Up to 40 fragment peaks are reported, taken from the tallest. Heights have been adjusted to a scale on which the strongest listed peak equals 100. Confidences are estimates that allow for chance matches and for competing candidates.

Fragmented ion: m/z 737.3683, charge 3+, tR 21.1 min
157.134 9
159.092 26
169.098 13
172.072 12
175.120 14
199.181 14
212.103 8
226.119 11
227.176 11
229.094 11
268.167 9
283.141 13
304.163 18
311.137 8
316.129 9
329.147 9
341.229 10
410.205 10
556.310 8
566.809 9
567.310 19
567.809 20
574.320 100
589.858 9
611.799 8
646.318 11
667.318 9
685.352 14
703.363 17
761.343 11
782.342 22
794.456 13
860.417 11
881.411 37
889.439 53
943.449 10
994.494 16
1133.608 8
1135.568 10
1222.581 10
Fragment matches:
574.320	y6+
703.363	y7+
889.439	y8+
667.318	b6+
782.342	b7+
881.411	b8+
994.494	b9+
1222.581	b12+
611.799	b12++
556.310	y6-H2O+
685.352	y7-H2O+
172.072	internal GN
229.094	internal GNG
316.129	internal WE
329.147	internal PSGS
159.092	immonium W
Proposed peptides:
1. TTQAHQDVIGNGVWEPSGSVK (confidence 0.90)
Theoretical neutral mass: 2209.0764 Da | Precursor error: +3.0 ppm | Backbone bonds with an ion: 8 of 20 | From protein: Putative Nitrite oxidoreductase, membrane subunit (NITMOv2_3624, A0A0K2GGE5) | Species: Nitrospira moscoviensis | Measured neutral mass: 2209.083 Da | Specificity: one end was not made by the enzyme | Order not shown by the fragments: T1-Q6, G10-G12, P16-K21

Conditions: Taxon: Nitrospira moscoviensis. The sample: strain: M-1; genome: NZ_CP011801.1; material: cells; medium: NOB mineral salts medium with nitrite; setting: membrane bioreactor, steady state; extract: membrane protein fraction (DDM solubilised). The enzyme used for digestion was trypsin. The instrument was Q Exactive.